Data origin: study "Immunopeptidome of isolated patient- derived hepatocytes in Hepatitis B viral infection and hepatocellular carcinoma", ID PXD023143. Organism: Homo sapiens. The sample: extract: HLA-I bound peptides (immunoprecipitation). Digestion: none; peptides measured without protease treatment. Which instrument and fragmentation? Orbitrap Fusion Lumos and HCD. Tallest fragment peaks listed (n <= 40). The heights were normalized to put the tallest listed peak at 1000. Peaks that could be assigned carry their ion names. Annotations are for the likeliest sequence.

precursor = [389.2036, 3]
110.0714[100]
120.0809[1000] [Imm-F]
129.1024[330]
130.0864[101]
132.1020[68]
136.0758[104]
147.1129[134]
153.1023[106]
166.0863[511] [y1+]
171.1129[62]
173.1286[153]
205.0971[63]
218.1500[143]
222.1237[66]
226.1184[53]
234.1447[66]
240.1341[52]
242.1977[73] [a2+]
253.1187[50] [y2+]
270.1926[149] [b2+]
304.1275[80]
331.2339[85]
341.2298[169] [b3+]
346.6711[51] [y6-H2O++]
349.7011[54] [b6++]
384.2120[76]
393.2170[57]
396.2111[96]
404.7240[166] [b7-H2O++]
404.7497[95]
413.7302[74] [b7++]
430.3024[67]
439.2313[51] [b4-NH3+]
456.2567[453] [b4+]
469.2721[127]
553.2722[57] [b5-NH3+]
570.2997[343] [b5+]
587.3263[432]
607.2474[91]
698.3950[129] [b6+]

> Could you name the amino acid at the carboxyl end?
Phenylalanine, i.e. F.

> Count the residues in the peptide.
Its length is 10 residues.

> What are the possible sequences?
RIADNKQSSF
Confidence: near certain

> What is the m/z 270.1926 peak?
The signal at m/z 270.1926 is annotated b2+: the first 2 residues (RI), charge 1+.

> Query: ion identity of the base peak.
The m/z 120.0809 peak is Imm-F, meaning the immonium ion of phenylalanine.